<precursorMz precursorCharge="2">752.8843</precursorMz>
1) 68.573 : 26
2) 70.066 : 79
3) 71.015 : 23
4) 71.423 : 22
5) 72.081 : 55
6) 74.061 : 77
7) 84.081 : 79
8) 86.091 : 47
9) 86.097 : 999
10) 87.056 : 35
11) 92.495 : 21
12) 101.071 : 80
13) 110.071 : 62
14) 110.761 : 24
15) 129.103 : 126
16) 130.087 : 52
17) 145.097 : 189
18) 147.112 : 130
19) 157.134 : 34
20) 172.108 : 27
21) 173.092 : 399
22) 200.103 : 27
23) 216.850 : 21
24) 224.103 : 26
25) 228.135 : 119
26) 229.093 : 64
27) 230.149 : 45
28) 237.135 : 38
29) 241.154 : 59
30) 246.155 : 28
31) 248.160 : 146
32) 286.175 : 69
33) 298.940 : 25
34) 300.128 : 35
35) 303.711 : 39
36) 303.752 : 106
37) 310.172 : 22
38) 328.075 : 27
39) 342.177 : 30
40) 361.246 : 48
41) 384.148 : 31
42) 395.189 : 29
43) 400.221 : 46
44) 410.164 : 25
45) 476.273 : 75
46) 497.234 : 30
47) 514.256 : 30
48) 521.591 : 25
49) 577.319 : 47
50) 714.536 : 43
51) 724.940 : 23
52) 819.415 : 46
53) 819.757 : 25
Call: TAINNATNQTDITK (confidence 99%)
Formula: C61H105N19O25 | Theoretical neutral mass: 1503.7529 Da | Precursor error: +0.8 ppm | Explained intensity: 74% | Cleavages seen: 10 of 13 | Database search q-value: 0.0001 | Taxon: Fructobacillus tropaeoli | Neutral mass: 1503.754 Da
Annotation: 74.061 [a1] | 84.081 [immonium K-NH3] | 86.097 [immonium L/I] | 87.056 [immonium N] | 101.071 [immonium Q] | 129.103 [y1-H2O] | 130.087 [y1-NH3] | 145.097 [a2] | 147.112 [y1] | 173.092 [b2] | 228.135 [internal IN] | 229.093 [internal NN] | 230.149 [y2-H2O] | 248.160 [y2] | 286.175 [b3] | 300.128 [internal NNA] | 342.177 [internal INN] | 361.246 [y3] | 400.221 [b4] | 476.273 [y4] | 497.234 [b5-NH3] | 514.256 [b5] | 577.319 [y5] | 819.415 [y7]

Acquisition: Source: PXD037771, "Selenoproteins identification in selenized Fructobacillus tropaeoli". The specimen is from Fructobacillus tropaeoli. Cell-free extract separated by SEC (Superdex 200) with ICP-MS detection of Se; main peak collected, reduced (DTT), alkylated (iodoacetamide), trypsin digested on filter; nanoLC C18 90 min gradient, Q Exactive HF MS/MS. Sample conditions: strain: CRL 2034; material: cell-free extract; medium: MRSf; time: 24 h growth; extract: size-exclusion chromatography selenium peak fraction, trypsin digest. Digestion: trypsin. These are HCD spectra acquired on Q Exactive HF.